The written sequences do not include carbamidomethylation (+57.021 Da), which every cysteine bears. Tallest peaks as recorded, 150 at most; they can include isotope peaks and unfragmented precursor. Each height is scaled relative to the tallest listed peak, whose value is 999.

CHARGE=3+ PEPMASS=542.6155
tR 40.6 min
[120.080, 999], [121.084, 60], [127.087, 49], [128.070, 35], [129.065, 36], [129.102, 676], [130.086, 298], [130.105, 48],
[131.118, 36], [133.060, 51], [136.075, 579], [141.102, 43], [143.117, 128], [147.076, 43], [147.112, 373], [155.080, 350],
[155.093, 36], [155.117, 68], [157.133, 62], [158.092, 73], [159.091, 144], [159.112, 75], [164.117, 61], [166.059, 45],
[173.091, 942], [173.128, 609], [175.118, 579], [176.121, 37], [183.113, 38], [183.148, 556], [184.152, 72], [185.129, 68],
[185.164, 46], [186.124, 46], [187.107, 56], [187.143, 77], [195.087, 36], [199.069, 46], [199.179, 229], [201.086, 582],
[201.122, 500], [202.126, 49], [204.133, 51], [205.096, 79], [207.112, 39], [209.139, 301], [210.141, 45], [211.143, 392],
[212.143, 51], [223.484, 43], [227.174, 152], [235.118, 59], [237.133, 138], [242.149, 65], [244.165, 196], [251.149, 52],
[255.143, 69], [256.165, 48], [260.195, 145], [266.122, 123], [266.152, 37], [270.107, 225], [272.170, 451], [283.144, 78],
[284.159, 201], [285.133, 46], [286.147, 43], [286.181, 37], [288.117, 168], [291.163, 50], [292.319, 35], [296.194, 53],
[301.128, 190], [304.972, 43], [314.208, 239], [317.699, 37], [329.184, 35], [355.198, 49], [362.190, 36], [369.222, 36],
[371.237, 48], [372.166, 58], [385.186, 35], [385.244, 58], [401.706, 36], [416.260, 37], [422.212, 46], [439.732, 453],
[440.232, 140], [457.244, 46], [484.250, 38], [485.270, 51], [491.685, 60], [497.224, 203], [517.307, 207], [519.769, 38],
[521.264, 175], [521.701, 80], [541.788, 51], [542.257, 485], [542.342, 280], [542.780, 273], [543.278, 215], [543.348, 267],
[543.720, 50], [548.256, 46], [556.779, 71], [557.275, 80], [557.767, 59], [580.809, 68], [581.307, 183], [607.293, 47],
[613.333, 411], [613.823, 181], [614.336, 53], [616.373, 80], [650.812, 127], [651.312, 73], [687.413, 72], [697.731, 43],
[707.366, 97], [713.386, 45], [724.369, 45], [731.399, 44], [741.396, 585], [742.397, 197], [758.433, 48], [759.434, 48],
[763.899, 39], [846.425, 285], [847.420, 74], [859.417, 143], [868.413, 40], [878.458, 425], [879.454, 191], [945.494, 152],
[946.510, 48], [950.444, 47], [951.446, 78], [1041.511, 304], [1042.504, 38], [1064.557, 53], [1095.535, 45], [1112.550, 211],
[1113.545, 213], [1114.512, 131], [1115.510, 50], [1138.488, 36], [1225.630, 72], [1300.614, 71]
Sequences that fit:
  AESILAYHQQNVPR (0.99)
Monoisotopic mass: 1624.8322 Da; Error: -4.6 ppm; Explained intensity: 36%; Taxon: Mus musculus
Assigned peaks:
m/z 175.118: y1
m/z 272.170: y2
m/z 371.237: y3
m/z 186.124: y3^2
m/z 613.333: y5
m/z 741.396: y6
m/z 878.458: y7
m/z 439.732: y7^2
m/z 1041.511: y8
m/z 521.264: y8^2
m/z 1112.550: y9
m/z 556.779: y9^2
m/z 1225.630: y10
m/z 713.386: y12^2
m/z 201.086: b2
m/z 288.117: b3
m/z 158.092: y1-17
m/z 255.143: y2-17
m/z 724.369: y6-17
m/z 1095.535: y9-17
m/z 270.107: b3-18
m/z 173.091: a2
m/z 296.194: int(SIL-18)
m/z 314.208: int(SIL)
m/z 372.166: int(AYH)
m/z 385.244: int(SILA)
m/z 136.075: Imm-Y
m/z 176.121: y1+i
m/z 440.232: y7^2+i
m/z 614.336: y5+i
m/z 742.397: y6+i
m/z 879.454: y7+i
m/z 1113.545: y9+i

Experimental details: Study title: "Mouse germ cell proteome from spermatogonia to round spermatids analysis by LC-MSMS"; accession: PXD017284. The sample analysed here came from Mus musculus. Recorded for this sample: material: male germ cells; fraction: fraction 3. Enzyme: trypsin. Run on Q Exactive HF, fragmented with HCD.